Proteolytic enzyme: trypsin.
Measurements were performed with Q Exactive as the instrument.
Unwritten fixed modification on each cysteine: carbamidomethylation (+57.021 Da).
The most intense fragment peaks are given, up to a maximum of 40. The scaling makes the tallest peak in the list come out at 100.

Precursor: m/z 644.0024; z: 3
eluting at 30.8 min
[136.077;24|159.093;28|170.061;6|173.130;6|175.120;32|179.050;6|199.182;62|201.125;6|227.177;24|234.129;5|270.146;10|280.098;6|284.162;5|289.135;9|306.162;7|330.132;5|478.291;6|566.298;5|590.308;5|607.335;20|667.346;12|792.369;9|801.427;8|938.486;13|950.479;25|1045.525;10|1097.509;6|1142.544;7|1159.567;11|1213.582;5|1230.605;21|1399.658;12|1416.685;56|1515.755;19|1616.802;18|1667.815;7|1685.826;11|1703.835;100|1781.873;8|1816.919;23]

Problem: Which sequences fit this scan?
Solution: ILSTVWANHVSDEFRR, near certain

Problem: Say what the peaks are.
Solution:
- 159.093: immonium W
- 173.130: int LS-CO
- 175.120: y1
- 199.182: a2
- 201.125: int LS
- 227.177: b2
- 478.291: y3
- 590.308: y4-NH3
- 607.335: y4
- 792.369: y6-NH3
- 1045.525: y8
- 1142.544: y9-NH3
- 1159.567: y9
- 1213.582: y10-NH3
- 1230.605: y10
- 1399.658: y11-NH3
- 1416.685: y11
- 1515.755: y12
- 1616.802: y13
- 1685.826: y14-H2O
- 1703.835: y14
- 1816.919: y15

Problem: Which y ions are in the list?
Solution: y1, y3, y4, y8, y9, y10, y11, y12, y13, y14 and y15.

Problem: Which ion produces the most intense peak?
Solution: The ion y14 gives the peak at m/z 1703.835; it corresponds to the last 14 residues (STVWANHVSDEFRR), charge 1+.

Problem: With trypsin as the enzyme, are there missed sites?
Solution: 1 altogether: after R15.

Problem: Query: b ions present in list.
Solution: b2.